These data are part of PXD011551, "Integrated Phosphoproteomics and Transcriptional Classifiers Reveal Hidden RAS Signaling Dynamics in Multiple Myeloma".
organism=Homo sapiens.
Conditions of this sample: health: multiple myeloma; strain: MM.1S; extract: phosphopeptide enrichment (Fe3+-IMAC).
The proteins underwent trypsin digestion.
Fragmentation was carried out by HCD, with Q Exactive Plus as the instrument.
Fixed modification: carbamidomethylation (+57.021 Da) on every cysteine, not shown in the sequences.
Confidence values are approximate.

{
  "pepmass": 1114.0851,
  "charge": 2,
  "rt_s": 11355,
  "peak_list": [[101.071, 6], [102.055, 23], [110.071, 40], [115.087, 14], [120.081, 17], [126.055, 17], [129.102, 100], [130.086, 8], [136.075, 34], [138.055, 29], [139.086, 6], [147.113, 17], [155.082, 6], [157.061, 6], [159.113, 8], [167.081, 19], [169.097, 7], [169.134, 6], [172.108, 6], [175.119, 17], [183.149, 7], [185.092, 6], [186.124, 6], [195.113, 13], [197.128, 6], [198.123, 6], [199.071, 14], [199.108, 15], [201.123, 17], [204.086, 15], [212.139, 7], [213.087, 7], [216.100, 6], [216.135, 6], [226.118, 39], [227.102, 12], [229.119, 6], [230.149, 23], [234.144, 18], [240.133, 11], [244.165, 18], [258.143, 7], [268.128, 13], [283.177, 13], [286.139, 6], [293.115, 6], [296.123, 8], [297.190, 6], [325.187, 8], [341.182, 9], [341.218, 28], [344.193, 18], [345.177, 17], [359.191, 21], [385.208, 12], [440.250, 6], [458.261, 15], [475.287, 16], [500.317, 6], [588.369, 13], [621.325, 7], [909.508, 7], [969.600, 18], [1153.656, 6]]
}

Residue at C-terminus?
Lysine, K.

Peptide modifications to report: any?
Affirmative: phosphorylation on S10.

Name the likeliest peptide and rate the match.
1. TKEVYELLDS[+79.9663]PGKVLLQSK	99%

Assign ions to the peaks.
imm. Q	101.071
imm. E	102.055
y1-H2O+	129.102
y1-NH3+	130.086
imm. Y	136.075
y1+	147.113
b2-H2O+	212.139
y2-H2O+	216.135
b2+	230.149
y2+	234.144
internal PGK	283.177
b3-H2O+	341.182
y3-H2O+	344.193
y3-NH3+	345.177
b3+	359.191
b4-H2O+	440.250
b4+	458.261
y4+	475.287
y5+	588.369
b5+	621.325
y9+	969.600
y11-H3PO4+	1153.656

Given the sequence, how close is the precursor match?
Computed m/z 1114.0847, giving +0.4 ppm error.

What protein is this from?
Bifunctional phosphoribosylaminoimidazole carboxylase/phosphoribosylaminoimidazole succinocarboxamide synthetase (PAICS, P22234), residues 18 to 36.

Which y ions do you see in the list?
y1, y2, y4, y5 and y9.